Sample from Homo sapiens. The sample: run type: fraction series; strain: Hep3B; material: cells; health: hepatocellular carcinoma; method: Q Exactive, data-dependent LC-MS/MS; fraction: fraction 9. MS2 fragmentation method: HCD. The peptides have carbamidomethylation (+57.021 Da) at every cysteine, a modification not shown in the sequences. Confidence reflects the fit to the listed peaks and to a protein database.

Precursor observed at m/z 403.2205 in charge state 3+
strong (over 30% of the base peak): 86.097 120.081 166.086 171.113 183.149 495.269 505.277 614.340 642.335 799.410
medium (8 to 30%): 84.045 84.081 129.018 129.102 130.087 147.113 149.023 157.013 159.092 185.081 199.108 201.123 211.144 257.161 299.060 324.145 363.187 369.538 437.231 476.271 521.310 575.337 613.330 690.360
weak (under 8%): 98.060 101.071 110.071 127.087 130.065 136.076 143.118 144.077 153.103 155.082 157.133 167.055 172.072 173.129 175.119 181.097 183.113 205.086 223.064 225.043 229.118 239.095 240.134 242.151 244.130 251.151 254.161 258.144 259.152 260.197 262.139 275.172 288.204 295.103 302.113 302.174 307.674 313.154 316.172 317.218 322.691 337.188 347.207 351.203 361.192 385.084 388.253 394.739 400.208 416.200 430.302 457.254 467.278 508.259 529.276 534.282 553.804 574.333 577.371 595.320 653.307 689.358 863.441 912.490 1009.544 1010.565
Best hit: TPPIWHLTDK, 99%
Modifications: none; Formula: C57H86N14O15; Matched intensity: 39%; Protein match: Double-stranded RNA-specific adenosine deaminase (ADAR, P55265); Location: 349-358; Species: Homo sapiens; Precursor neutral mass: 1206.640 Da; Order not shown by the fragments: none
Annotation: 86.097 [Imm-L/I] | 171.113 [a2] | 799.410 [y6] | 505.277 [y8^2+] | 147.113 [y1] | 129.102 [y1-H2O] | 84.081 [Imm-K-NH3] | 369.538 [y9^3+] | 159.092 [Imm-W] | 130.087 [y1-NH3] | 613.330 [y5] | 476.271 [y4] | 199.108 [b2] | 363.187 [y3] | 437.231 [internal-IWH] | 553.804 [y9^2+] | 912.490 [y7] | 110.071 [Imm-H] | 262.139 [y2] | 534.282 [internal-PIWH] | 1009.544 [y8] | 400.208 [y6^2+] | 337.188 [y8^3+] | 244.130 [y2-H2O] | 595.320 [b5] | 181.097 [b2-H2O]